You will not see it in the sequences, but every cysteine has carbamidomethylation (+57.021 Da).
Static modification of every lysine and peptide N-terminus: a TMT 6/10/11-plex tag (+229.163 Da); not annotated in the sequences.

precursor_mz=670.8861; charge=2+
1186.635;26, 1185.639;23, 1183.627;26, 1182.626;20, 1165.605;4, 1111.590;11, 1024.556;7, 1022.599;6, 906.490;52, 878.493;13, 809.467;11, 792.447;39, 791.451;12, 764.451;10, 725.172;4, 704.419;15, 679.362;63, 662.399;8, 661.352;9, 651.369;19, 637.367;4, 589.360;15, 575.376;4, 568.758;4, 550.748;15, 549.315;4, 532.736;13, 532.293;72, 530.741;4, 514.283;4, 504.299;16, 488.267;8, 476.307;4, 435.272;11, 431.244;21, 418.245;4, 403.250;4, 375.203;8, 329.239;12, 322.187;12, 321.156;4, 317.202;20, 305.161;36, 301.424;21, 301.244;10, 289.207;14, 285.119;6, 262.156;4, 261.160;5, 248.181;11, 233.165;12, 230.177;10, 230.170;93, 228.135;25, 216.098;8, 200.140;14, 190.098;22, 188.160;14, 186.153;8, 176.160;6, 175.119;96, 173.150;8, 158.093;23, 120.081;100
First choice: SNTFLNIFR (90%)
Molecular formula: C59[13C]4H98N15[15N]O16 | Precursor error: +9.3 ppm | Share of listed intensity explained: 70% | Bond coverage: 8 of 8 | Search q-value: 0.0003 | From protein: Metabotropic glutamate receptor 1 (Grm1, P97772) | Protein's organism: Mus musculus | Neutral mass: 1339.758 Da | Residues the ladder does not order: none
Ions assigned: [(120.081, "Imm-F"), (158.093, "y(1)-NH3"), (175.119, "y(1)"), (200.140, "internal LN-CO"), (216.098, "internal NT"), (228.135, "internal LN"), (230.170, "cleaved tag"), (233.165, "internal FL-CO"), (261.160, "internal FL"), (289.207, "a(1)"), (305.161, "y(2)-NH3"), (317.202, "b(1)"), (322.187, "y(2)"), (375.203, "internal FLN"), (403.250, "a(2)"), (418.245, "y(3)-NH3"), (431.244, "b(2)"), (435.272, "y(3)"), (504.299, "a(3)"), (514.283, "b(3)-H2O"), (532.293, "b(3)"), (549.315, "y(4)"), (651.369, "a(4)"), (661.352, "b(4)-H2O"), (662.399, "y(5)"), (679.362, "b(4)"), (764.451, "a(5)"), (792.447, "b(5)"), (809.467, "y(6)"), (878.493, "a(6)"), (906.490, "b(6)"), (1024.556, "y(8)")]

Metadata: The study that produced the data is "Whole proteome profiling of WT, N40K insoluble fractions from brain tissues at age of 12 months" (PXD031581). The biological source of the sample is Mus musculus. Conditions of this sample: run type: fraction series; material: hippocampus; time: 12 months of age; extract: RIPA-insoluble fraction (8 M urea, 2% SDS); tmt mix: wild type and N40K transgenic; fraction: 34. Digestion: trypsin. Spectra were recorded on Q Exactive HF using HCD fragmentation.